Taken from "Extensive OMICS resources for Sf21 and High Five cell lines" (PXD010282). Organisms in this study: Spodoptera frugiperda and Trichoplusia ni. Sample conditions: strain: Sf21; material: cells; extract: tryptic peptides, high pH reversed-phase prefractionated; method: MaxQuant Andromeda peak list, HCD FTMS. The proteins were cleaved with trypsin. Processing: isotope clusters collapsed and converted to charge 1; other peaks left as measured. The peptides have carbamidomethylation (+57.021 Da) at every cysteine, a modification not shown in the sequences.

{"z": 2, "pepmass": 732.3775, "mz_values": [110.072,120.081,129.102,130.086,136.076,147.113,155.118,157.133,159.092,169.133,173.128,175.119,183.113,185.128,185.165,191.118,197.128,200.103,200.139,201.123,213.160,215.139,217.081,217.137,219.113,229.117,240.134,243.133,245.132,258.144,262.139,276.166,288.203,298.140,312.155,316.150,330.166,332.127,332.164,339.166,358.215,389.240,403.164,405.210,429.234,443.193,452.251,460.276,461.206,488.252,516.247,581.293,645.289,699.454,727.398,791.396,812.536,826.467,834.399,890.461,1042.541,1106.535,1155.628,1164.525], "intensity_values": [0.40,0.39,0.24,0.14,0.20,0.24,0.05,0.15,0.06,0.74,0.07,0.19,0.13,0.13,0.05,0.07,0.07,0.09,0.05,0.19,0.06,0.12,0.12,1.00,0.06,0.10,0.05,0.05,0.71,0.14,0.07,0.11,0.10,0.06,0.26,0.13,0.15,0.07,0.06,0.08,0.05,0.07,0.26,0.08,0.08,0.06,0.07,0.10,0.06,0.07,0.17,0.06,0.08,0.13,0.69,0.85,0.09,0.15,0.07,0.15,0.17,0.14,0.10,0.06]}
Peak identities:
* 129.10 = y1-H2O+
* 130.09 = y1-NH3+
* 147.11 = y1+
* 217.14 = a2+
* 245.13 = b2+
* 258.14 = y2-H2O+
* 298.14 = int SEV-H2O
* 312.16 = int LSE-H2O
* 316.15 = int SEV
* 330.17 = int LSE
* 332.13 = int PSM[Oxidation]
* 332.16 = int MLS
* 339.17 = y6-NH3++
* 358.22 = b3+
* 389.24 = y3+
* 403.16 = int PSM[Oxidation]A
* 429.23 = int LSEV
* 460.28 = y4+
* 461.21 = int MLSE
* 516.25 = int PSM[Oxidation]AI
* 645.29 = int PSM[Oxidation]AIE
* 727.40 = y7-CH4SO+
* 791.40 = y7+
* 826.47 = y8-CH4SO+
* 890.46 = y8+
* 1042.54 = y10-CH4SO+
* 1106.54 = y10+
* 1155.63 = y11-CH4SO+
Best candidate: LMLSEVPSM[Oxidation]AIEK
Reliability: confident
Also possible: -
Modifications: oxidation on M9 | Calculated mass: 1462.7411 Da | Mass error: -0.5 ppm | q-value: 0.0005 | Measured neutral mass: 1462.740 Da